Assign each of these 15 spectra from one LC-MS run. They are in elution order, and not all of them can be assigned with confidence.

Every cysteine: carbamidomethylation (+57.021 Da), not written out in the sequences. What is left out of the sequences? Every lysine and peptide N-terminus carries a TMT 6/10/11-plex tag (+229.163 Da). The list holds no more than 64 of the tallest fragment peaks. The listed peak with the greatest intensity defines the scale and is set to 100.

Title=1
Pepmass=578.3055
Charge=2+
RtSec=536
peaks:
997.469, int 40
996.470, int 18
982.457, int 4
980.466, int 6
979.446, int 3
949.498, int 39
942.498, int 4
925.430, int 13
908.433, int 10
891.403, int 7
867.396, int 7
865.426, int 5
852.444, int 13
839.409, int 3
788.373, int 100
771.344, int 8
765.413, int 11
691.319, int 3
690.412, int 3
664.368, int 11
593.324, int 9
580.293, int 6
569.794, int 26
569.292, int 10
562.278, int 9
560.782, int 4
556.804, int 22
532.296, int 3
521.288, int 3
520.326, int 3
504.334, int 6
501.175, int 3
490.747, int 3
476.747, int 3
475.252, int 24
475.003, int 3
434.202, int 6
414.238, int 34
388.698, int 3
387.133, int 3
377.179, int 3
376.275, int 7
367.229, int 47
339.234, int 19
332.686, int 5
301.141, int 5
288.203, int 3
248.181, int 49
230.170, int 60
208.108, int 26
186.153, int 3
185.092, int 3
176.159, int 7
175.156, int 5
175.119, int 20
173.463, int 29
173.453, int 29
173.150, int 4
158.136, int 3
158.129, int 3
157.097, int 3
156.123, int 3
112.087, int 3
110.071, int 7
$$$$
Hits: {"HPECNLR picked at isotope +1": "99%"}
Modifications: only the fixed ones
Intensity explained: 42%
Protein match: NACHT, LRR and PYD domains-containing protein 2 (NLRP2, Q9NX02)
Location: 780-786
Protein's organism: Homo sapiens
Neutral mass: 1154.596 Da (M+1 peak)
Order not fixed by the main ion series: none
Annotation:
788.37,y6
230.17,tag ion
367.23,b1
569.79,precursor-NH3^2 isotope
175.12,y1
339.23,a1
569.29,precursor-NH3^2
562.28,y4
593.32,b3
771.34,y6-NH3
110.07,Imm-H
867.40,b5
434.20,b5^2
288.20,y2
501.18,int(PECN)
112.09,Imm-R-NH3
377.18,b4^2
387.13,int(PEC)
490.75,b6^2
691.32,y5

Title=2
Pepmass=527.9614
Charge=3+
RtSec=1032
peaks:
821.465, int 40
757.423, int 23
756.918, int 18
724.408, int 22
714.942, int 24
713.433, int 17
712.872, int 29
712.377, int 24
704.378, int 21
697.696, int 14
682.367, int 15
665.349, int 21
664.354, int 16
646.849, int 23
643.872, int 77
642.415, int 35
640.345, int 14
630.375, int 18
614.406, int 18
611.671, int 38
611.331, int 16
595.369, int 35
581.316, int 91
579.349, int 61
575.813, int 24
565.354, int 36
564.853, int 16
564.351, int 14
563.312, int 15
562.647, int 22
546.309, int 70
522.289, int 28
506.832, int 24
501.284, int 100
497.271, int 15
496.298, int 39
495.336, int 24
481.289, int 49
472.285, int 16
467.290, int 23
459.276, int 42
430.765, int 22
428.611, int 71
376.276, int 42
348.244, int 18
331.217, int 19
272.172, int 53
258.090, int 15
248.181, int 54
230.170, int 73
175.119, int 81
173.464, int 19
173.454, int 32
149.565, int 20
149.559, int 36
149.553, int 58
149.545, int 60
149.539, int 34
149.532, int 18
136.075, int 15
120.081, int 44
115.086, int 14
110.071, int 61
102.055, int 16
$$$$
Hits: no confident match
Neutral mass: 1580.862 Da

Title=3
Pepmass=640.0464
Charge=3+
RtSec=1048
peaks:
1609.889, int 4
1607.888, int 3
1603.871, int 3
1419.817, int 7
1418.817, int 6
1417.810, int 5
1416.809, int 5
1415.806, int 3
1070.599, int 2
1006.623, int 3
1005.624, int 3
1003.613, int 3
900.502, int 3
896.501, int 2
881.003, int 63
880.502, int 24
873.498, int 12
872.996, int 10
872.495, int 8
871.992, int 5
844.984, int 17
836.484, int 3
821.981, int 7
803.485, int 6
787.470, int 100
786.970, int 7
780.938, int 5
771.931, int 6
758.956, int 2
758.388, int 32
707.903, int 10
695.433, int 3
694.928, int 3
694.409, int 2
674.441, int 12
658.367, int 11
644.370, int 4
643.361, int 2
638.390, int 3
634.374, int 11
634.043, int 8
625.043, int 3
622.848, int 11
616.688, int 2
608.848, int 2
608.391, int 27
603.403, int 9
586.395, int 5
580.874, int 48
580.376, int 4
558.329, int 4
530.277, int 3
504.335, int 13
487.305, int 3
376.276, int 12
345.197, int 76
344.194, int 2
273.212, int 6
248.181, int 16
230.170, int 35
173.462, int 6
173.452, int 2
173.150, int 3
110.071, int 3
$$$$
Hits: {"N[Deamidated]GQIDKEAVQK": "99%"}
Modifications: deamidation on N1
Precursor mass error: +1.8 ppm
Intensity explained: 59%
Protein match: ATP-dependent 6-phosphofructokinase, platelet type (PFKP, Q01813)
Location: 151-161
Protein's organism: Homo sapiens
Neutral mass: 1917.117 Da
Order not fixed by the main ion series: none
Annotation:
787.47,y10^2
345.20,b1
580.87,y6^2
230.17,tag ion
758.39,b5
504.34,y2
376.28,y1
674.44,y4
634.37,precursor-NH3^3
622.85,b7^2
658.37,b8^2
707.90,b9^2
603.40,y3
634.04,precursor-H2O^3
803.49,y5
771.93,b10^2
558.33,b6^2
638.39,y7^2
530.28,b3
695.43,y8^2 isotope
487.31,y2-NH3
694.93,y8^2
643.36,b4
758.96,y9^2

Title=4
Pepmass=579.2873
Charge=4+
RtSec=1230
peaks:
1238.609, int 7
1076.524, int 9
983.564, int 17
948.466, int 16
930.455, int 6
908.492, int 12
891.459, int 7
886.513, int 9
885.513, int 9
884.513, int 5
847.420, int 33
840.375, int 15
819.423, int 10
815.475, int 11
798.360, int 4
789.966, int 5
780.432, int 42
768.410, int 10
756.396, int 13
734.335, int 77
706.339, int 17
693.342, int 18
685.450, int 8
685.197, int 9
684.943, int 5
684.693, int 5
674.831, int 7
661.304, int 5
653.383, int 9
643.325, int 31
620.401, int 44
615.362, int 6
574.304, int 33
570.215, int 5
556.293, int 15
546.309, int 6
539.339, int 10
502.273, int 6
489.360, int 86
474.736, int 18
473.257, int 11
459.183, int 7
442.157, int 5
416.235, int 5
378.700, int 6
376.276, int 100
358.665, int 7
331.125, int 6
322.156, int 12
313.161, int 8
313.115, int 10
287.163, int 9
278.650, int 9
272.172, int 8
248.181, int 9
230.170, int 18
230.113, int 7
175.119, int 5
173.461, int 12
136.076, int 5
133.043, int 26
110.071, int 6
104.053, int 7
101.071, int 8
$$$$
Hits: {"GEGTCITQN[Deamidated]SQQCMLK": "70%", "GEGTCITQNSQ[Deamidated]QCMLK": "15%"}
Protein match: Acrosomal protein SP-10 (ACRV1, P26436)
Location: 205-220
Protein's organism: Homo sapiens
Neutral mass: 2313.120 Da
Annotation, assuming the first:
376.28,y1
489.36,y2
734.34,b5
620.40,y3
780.43,y4
574.30,b4
847.42,b6
133.04,Imm-C(cam)
230.17,tag ion
706.34,a5
948.47,b7
556.29,b4-H2O
908.49,y5
473.26,b3
313.12,int(QN[Deamidated]S-H2O)
819.42,a6
1076.52,b8
101.07,Imm-Q
459.18,int(QN[Deamidated]SQ)
104.05,Imm-M
891.46,y5-NH3
230.11,int(TQ)
1238.61,y8
674.83,y9-H2O^2
930.46,b7-H2O
331.13,int(QN[Deamidated]S)
546.31,a4
416.24,b2

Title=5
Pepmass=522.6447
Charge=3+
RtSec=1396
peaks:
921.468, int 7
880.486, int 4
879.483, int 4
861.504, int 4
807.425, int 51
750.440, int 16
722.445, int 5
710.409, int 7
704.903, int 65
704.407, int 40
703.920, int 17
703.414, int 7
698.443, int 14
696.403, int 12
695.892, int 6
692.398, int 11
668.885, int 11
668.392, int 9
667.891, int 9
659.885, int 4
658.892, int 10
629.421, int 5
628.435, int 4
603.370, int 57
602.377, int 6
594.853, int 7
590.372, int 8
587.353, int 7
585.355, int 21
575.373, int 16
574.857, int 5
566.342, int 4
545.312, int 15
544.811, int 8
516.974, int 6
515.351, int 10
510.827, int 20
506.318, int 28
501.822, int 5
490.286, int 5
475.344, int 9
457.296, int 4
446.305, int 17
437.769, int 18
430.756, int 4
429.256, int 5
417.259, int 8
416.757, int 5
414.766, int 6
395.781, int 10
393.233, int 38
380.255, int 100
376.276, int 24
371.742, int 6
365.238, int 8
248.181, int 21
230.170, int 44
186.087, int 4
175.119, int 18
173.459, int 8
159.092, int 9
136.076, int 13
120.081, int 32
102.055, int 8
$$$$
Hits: {"YLWN[Deamidated]NIKR": "95%"}
Modifications: deamidation on N4
Precursor mass error: -0.6 ppm
Intensity explained: 41%
Protein match: Calpain small subunit 1 (CAPNS1, P04632)
Location: 166-173
Protein's organism: Homo sapiens
Neutral mass: 1564.912 Da
Order not fixed by the main ion series: I6-K7
Annotation:
380.26,y4^2
807.43,b4
230.17,tag ion
393.23,b1
506.32,b2
437.77,y5^2
175.12,y1
136.08,Imm-Y
696.40,b7^2
692.40,b3
515.35,y2-NH3
159.09,Imm-W
365.24,a1
587.35,y7^2
921.47,b5
371.74,y4-NH3^2
516.97,precursor-NH3^3
429.26,y5-NH3^2
628.44,y3-NH3

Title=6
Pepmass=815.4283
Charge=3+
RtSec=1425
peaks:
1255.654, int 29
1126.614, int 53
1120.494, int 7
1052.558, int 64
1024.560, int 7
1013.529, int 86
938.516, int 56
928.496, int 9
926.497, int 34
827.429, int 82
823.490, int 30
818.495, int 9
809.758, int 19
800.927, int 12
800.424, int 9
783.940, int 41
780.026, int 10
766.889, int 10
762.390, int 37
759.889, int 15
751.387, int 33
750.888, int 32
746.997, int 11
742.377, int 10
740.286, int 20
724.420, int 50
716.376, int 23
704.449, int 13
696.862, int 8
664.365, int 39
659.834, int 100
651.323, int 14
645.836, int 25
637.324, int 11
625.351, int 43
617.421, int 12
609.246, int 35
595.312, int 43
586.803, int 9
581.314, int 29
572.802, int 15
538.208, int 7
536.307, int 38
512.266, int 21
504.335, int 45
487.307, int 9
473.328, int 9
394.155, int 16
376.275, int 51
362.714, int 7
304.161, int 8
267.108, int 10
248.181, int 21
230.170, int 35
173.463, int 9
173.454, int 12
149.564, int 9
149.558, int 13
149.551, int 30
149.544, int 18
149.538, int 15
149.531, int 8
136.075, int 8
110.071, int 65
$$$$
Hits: {"N[Ammonia-loss]GQLVVDNHEISVYQCK": "45%", "NGQ[Ammonia-loss]LVVDNHEISVYQCK": "25%"}
The site of the modification is ambiguous.
Neutral mass: 2443.263 Da
Annotation, assuming the first:
659.83,b10^2
1013.53,y6
827.43,y4
110.07,Imm-H
1052.56,b8
938.52,b7
1126.61,y7
376.28,y1
724.42,b5
625.35,b4
595.31,b9^2
664.37,y3
536.31,y2
230.17,tag ion
926.50,y5
751.39,b12-H2O^2 isotope
750.89,b12-H2O^2
823.49,b6
1255.65,y8
716.38,b11^2
512.27,b3
809.76,precursor-NH3^3
759.89,b12^2
651.32,b10-NH3^2
800.93,b13-H2O^2 isotope
267.11,int(HE)
800.42,b13-H2O^2
586.80,b9-NH3^2
696.86,y9^2
136.08,Imm-Y
1024.56,a8

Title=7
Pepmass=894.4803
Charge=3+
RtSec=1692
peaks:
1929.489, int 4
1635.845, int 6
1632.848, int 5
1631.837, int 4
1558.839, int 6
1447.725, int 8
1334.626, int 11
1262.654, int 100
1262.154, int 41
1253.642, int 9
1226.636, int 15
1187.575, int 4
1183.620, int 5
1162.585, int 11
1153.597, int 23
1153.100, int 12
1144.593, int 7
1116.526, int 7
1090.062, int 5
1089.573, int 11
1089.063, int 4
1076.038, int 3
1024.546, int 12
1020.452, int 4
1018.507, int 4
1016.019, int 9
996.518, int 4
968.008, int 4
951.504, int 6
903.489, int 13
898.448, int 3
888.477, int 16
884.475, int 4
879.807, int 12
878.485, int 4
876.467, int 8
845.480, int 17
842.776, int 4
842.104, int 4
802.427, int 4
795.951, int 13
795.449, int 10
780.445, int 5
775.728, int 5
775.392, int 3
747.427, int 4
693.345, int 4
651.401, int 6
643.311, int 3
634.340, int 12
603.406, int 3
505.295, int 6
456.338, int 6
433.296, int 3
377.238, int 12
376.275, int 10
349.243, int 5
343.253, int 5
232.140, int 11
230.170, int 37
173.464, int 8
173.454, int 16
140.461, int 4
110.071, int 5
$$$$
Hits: {"FQELESETLKSEEFQK + a sodium ion in place of a proton (+21.982 Da) (site open)": "90%"}
Protein match: Prostatic acid phosphatase (ACP3, P15309)
Location: 164-179
Protein's organism: Homo sapiens
Neutral mass: 2680.419 Da
Annotation:
230.17,tag ion
1153.60,b15^2
888.48,precursor-H2O^3
795.95,y9^2 isotope
903.49,y11^2
1024.55,y13^2
377.24,b1
1153.10,y15^2
634.34,b3
1089.57,b14^2
795.45,y9^2
376.28,y1
1016.02,b13^2
876.47,b5
1144.59,b15-H2O^2
505.30,b2
951.50,b12^2
651.40,y3
780.45,y4
349.24,a1
1089.06,y14^2
747.43,b4
968.01,y12^2
1018.51,y6

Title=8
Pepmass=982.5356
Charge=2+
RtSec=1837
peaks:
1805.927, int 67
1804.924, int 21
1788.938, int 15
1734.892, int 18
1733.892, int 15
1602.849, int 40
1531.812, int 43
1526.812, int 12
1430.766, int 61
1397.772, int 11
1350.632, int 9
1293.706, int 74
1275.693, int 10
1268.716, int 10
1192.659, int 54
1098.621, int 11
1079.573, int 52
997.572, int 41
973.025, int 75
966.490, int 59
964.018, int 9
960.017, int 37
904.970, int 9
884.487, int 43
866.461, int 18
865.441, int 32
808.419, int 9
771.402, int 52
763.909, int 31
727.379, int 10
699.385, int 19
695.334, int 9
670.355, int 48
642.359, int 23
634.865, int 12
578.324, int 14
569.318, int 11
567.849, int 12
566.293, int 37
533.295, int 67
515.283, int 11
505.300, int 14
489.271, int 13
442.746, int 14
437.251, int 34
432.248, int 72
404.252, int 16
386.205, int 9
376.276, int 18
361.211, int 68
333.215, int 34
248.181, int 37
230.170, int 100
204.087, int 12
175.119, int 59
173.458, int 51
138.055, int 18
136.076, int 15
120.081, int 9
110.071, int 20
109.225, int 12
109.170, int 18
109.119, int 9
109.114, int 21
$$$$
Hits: {"MATHTLITGLEEYVR picked at isotope +1": "99%"}
Modifications: only the fixed ones
Intensity explained: 75%
Protein match: Large proline-rich protein BAG6 (BAG6, P46379)
Location: 806-820
Protein's organism: Homo sapiens
Neutral mass: 1963.057 Da (M+1 peak)
Order not fixed by the main ion series: Y13-V14
Annotation:
230.17,tag ion
973.03,precursor-H2O^2
1293.71,y11
432.25,b2
361.21,b1
533.30,b3
1430.77,y12
175.12,y1
966.49,y8
1192.66,y10
1079.57,y9
771.40,b5
670.36,b4
884.49,b6
1531.81,y13
997.57,b7
1602.85,y14
566.29,y4
333.22,a1
437.25,y3
865.44,y7
763.91,b12^2
642.36,a4
110.07,Imm-H
699.39,b11^2
404.25,a2
1788.94,b14
136.08,Imm-Y
578.32,b9^2
505.30,a3
1526.81,b12
634.87,b10^2
1397.77,b11
569.32,b9-H2O^2
515.28,b3-H2O
1098.62,b8
1275.69,y11-H2O
1268.72,b10
695.33,y5
808.42,y6

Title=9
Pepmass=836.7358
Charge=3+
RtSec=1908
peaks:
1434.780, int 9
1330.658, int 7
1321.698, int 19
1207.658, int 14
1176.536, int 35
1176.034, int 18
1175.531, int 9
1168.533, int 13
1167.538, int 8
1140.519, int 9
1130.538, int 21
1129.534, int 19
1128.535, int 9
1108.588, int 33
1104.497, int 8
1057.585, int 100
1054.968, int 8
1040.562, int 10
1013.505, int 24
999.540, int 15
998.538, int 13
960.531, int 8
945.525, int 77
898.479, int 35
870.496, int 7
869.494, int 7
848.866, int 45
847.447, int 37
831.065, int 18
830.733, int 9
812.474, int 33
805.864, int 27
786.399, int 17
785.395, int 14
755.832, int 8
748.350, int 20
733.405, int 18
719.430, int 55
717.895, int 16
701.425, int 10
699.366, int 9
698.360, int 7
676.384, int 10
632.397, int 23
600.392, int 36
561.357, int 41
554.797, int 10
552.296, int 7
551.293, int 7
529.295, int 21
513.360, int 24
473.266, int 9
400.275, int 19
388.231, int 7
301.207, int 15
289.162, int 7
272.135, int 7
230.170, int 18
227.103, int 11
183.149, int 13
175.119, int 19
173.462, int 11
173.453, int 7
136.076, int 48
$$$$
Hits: unidentified
Neutral mass: 2507.186 Da

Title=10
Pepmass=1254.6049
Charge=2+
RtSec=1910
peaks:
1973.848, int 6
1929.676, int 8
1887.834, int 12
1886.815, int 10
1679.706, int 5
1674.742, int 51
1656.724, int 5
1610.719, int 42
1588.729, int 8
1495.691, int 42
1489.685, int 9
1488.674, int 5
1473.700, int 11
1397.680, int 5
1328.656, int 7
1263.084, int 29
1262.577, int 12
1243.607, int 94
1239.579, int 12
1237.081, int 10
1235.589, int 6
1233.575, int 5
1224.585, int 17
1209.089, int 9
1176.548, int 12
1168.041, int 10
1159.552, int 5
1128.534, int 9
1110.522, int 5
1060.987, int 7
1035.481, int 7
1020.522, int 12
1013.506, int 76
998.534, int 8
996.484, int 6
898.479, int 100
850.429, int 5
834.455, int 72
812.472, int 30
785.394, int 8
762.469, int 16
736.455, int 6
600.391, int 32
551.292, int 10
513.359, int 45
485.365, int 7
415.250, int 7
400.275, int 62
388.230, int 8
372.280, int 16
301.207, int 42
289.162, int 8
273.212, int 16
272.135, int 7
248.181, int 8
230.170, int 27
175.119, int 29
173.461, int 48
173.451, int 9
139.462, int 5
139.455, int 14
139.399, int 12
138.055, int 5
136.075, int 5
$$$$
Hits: {"AVISPDGECSIDDLSFYVNR with a sodium ion in place of a proton (+21.982 Da) (unlocalised)": "90%"}
Protein match: A-kinase anchor protein 4 (AKAP4, Q5JQC9)
Location: 204-223
Protein's organism: Homo sapiens
Neutral mass: 2507.195 Da
Annotation:
898.48,y7
1013.51,y8
834.46,b6
400.28,b2
1674.74,y14
513.36,b3
1610.72,b13
1495.69,b12
301.21,b1
600.39,b4
175.12,y1
230.17,tag ion
1224.59,y10-NH3
372.28,a2
273.21,a1
1020.52,b8
551.29,y4
1489.69,y12 isotope
1128.53,y9
785.39,y6
289.16,y2
388.23,y3
485.37,a3
272.14,y2-NH3
1328.66,y11
996.48,y8-NH3
1488.67,y12
1110.52,y9-H2O
1656.72,y14-H2O
136.08,Imm-Y

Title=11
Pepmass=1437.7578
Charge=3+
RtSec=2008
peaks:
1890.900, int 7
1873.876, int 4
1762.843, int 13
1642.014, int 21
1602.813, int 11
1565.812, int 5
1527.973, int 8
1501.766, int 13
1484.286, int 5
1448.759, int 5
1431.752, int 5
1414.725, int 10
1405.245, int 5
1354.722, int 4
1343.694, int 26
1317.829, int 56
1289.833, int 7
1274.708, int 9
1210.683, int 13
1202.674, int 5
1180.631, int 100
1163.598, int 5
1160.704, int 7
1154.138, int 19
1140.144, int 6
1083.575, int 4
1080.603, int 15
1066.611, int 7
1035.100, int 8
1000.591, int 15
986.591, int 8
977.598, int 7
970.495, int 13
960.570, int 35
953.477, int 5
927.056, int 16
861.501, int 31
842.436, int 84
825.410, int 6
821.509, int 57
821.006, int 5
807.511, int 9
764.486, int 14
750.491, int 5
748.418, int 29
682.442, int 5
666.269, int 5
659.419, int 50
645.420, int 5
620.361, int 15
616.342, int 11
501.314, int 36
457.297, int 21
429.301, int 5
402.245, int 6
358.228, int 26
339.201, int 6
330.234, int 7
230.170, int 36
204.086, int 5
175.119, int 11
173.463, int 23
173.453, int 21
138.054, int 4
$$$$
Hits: {"QVYQIVKPLNPNFCFLQCTSAYPLQPEDVNLR picked at isotope +1": "99%"}
Modifications: only the fixed ones
Intensity explained: 88%
Protein match: N-acetylneuraminate-9-phosphate synthase (NANS, Q9NR45)
Location: 167-198
Protein's organism: Homo sapiens
Neutral mass: 4310.252 Da (M+1 peak)
Order not fixed by the main ion series: P8-L9, P11-N12, P26-E27, N30-L31
Annotation:
1180.63,y10
842.44,y7
821.51,b10^2
1317.83,b7
659.42,b7^2
230.17,tag ion
501.31,y4
960.57,b6
861.50,b5
748.42,b4
358.23,b1
1343.69,y11
1642.01,b10
457.30,b2
1154.14,b15^2
927.06,b12^2
620.36,b3
1000.59,b13^2
1080.60,b14^2
764.49,b9^2
1210.68,b16^2
1762.84,y15
970.50,y8
1501.77,y13
1602.81,y14
616.34,y5
175.12,y1
1414.73,y12
1274.71,b17^2
1527.97,b9
1289.83,a7
1890.90,y16
330.23,a1
825.41,y7-NH3
402.25,y3
339.20,int(PLQ)
1448.76,b20^2
429.30,a2
1565.81,b22^2
666.27,int(PNFCF)
1484.29,b21^2
682.44,int(KPLN)
1405.25,b19^2
1163.60,y10-NH3
1431.75,precursor-NH3^3
953.48,y8-NH3
1873.88,y16-NH3
1083.58,y9
1354.72,b18^2

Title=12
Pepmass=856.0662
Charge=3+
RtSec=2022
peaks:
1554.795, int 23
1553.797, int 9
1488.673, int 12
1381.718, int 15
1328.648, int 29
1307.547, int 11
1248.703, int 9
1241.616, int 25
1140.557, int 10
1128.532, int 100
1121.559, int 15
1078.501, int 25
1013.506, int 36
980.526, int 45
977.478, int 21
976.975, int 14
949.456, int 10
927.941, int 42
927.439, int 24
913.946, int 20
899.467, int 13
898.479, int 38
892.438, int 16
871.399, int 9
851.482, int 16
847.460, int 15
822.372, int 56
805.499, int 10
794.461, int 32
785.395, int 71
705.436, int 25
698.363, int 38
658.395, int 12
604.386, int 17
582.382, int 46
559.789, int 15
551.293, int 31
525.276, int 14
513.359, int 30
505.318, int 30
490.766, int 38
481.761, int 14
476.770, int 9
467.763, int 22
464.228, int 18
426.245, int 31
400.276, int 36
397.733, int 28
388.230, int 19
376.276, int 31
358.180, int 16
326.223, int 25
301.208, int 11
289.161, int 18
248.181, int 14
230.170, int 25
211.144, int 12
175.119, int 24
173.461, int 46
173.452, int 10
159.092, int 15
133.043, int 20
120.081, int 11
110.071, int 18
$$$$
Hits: {"AVIS[Phospho]PDGECSIDDLSFYVNR": "99%"}
Modifications: phosphorylation on S4
Precursor mass error: +4.1 ppm
Intensity explained: 51%
Protein match: A-kinase anchor protein 4 (AKAP4, Q5JQC9)
Location: 204-223
Protein's organism: Homo sapiens
Neutral mass: 2565.177 Da
Order not fixed by the main ion series: S4-D6
Annotation:
1128.53,y9
785.40,y6
582.38,b4-H3PO4
980.53,b8-H3PO4
898.48,y7
698.36,y5
400.28,b2
1013.51,y8
794.46,b6-H3PO4
551.29,y4
513.36,b3
1328.65,y11
1078.50,b8
230.17,tag ion
1241.62,y10
175.12,y1
133.04,Imm-C(cam)
388.23,y3
289.16,y2
892.44,b6
851.48,b7-H3PO4
1488.67,y12
301.21,b1
120.08,Imm-F
1307.55,b10-H2O
1140.56,b9-H3PO4
949.46,b7

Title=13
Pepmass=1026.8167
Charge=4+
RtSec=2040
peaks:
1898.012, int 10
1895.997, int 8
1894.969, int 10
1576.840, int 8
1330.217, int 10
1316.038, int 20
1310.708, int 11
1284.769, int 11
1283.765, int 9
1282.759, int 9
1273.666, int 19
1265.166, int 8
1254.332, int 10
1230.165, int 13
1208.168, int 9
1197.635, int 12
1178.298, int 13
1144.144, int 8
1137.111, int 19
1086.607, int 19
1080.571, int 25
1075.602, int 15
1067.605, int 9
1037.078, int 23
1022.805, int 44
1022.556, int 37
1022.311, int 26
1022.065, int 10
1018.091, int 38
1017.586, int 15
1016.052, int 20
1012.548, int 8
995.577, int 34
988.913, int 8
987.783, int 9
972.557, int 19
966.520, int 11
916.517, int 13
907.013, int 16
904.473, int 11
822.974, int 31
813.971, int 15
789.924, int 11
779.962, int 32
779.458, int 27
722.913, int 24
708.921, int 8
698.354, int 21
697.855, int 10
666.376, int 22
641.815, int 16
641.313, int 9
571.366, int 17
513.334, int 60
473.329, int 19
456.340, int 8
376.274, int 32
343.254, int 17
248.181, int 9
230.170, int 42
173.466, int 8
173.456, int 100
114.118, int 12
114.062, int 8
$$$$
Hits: {"ILDKCNELLSWLEVNQLAEKDEFDHK picked at isotope +1": "99%"}
Modifications: only the fixed ones
Intensity explained: 59%
Protein match: Heat shock 70 kDa protein 1-like (HSPA1L, P34931)
Location: 572-597
Protein's organism: Homo sapiens
Neutral mass: 4103.238 Da (M+1 peak)
Order not fixed by the main ion series: K4-E7, N15-L17, A18-D21, E22-D24
Annotation:
513.33,y2
1022.81,precursor-NH3^4 2nd isotope
230.17,tag ion
1022.56,precursor-NH3^4 isotope
376.27,y1
779.96,b9^2 isotope
822.97,b10^2
779.46,b9^2
1022.31,precursor-NH3^4
1080.57,y14^2
722.91,b8^2
1037.08,b13^2
666.38,b7^2
1016.05,y13^2
1273.67,y17^2
1137.11,y15^2
972.56,b12^2
1086.61,b14^2
571.37,b3
343.25,b1
907.01,b11-H2O^2
813.97,b10-H2O^2
1178.30,y23^3
1230.17,y16^2
1197.64,b24^3
966.52,y12^2
904.47,y5
1254.33,y25^3
1022.07,precursor-H2O^4
1330.22,y18^2
456.34,b2
1265.17,y17-NH3^2
1576.84,y9

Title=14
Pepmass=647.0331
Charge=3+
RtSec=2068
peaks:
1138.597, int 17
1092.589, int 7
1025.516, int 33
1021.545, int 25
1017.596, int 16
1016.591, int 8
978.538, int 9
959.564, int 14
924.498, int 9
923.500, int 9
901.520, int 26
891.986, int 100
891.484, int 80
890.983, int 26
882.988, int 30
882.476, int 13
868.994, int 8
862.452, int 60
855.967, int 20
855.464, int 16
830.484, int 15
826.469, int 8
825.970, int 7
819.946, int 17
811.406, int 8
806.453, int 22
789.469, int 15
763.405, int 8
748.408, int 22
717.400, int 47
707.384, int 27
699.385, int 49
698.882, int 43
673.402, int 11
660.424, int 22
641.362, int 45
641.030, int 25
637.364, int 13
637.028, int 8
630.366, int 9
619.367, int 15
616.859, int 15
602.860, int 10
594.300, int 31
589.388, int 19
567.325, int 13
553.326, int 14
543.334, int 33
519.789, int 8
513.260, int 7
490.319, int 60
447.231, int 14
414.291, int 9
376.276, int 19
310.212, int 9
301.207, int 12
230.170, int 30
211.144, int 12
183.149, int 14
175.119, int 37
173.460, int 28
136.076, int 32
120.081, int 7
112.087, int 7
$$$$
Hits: unassigned
Neutral mass: 1938.077 Da

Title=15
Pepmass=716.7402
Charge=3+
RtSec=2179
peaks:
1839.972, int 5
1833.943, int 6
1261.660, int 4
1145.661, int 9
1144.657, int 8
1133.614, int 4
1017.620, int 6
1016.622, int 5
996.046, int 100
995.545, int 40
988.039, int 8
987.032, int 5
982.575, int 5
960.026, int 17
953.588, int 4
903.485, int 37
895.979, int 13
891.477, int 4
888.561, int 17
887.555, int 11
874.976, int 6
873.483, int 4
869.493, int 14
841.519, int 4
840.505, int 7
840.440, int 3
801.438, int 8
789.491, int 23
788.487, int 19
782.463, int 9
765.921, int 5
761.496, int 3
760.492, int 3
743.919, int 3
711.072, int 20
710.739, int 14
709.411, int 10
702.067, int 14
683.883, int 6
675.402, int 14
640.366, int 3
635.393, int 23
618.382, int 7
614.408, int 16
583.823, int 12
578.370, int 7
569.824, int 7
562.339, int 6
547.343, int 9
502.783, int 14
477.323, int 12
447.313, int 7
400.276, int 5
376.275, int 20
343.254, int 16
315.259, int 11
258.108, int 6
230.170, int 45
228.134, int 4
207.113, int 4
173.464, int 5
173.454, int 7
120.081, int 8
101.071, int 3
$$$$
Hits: {"LGFAGLVQEISFGTTK, carrying a sodium ion in place of a proton (+21.982 Da) at an undetermined site": "90%"}
Protein match: T-complex protein 1 subunit epsilon (CCT5, P48643)
Location: 353-368
Protein's organism: Homo sapiens
Neutral mass: 2147.199 Da
Annotation:
230.17,tag ion
903.49,y15^2
635.39,y4
711.07,precursor-NH3^3
376.28,y1
788.49,b6
343.25,b1
675.40,b5
869.49,y6
710.74,precursor-H2O^3
477.32,y2
315.26,a1
887.56,b7
782.46,y5
547.34,b3
120.08,Imm-F
801.44,y13^2
618.38,b4
578.37,y3
874.98,y14^2
400.28,b2
982.58,y7
765.92,y12^2
1261.66,y9
101.07,Imm-Q
760.49,a6

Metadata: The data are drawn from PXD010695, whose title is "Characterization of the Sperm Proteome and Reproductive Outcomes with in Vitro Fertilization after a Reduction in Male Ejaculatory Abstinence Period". The sample comes from Homo sapiens. Sample details: material: sperm from semen; clinical group: normal. Proteolytic enzyme: trypsin. Mass spectrometer: Orbitrap Fusion. Fragmentation method: HCD.